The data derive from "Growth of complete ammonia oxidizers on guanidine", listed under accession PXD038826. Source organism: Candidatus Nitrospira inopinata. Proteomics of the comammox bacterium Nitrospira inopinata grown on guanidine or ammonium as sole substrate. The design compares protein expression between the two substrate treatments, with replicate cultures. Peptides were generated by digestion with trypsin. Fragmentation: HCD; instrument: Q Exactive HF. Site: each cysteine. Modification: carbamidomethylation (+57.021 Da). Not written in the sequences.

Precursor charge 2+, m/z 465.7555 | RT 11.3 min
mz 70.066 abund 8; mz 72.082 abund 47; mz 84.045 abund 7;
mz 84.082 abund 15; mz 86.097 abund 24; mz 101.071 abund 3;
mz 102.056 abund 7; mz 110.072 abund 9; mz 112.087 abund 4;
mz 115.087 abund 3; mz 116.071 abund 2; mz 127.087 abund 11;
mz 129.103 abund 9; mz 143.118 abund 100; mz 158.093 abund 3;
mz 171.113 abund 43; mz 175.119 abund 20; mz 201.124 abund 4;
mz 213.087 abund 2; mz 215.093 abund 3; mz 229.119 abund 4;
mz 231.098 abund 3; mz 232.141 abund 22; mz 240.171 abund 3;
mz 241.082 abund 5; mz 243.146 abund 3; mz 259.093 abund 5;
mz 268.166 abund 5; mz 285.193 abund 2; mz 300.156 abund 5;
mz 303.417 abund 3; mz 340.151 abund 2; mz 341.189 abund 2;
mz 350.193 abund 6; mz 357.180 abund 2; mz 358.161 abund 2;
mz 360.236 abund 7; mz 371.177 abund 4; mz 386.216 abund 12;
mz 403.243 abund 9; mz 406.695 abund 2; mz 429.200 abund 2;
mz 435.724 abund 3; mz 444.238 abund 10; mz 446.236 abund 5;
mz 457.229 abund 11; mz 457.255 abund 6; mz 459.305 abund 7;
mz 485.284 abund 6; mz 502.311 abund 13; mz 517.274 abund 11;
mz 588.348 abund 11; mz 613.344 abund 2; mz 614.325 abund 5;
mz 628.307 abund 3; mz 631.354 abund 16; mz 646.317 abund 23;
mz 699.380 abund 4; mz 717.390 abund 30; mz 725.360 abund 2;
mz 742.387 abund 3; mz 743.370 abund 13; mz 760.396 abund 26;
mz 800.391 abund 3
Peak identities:
175.119	y1 +R
232.141	y2 +G
403.243	y3 +K[+43.0058]
502.311	y4 +V
631.354	y5 +E
760.396	y6 +E
171.113	b2 +AV
300.156	b3 +E
429.200	b4 +E
158.093	y1-NH3
386.216	y3-NH3
485.284	y4-NH3
243.146	y4-NH3^2
613.344	y5-H2O
614.325	y5-NH3
742.387	y6-H2O
743.370	y6-NH3
143.118	a2
201.124	int VE-CO
229.119	int VE
231.098	int EE-CO
241.082	int EE-H2O
259.093	int EE
340.151	int VEE-H2O
358.161	int VEE
457.229	int VEEV
72.082	immonium V
84.045	immonium E-H2O
102.056	immonium E
112.087	immonium R-NH3
Putative peptide: AVEEVK[+43.0058]GR
ID confidence: highly likely
Chemical formula: C38H67N13O14
Intensity explained: 62%
Bond coverage: 6 of 7
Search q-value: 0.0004
From protein: Bifunctional chorismate mutase/prephenate dehydratase (pheA, A0A0S4KV36)
Species: Candidatus Nitrospira
Stretches of unproven order: A1-V2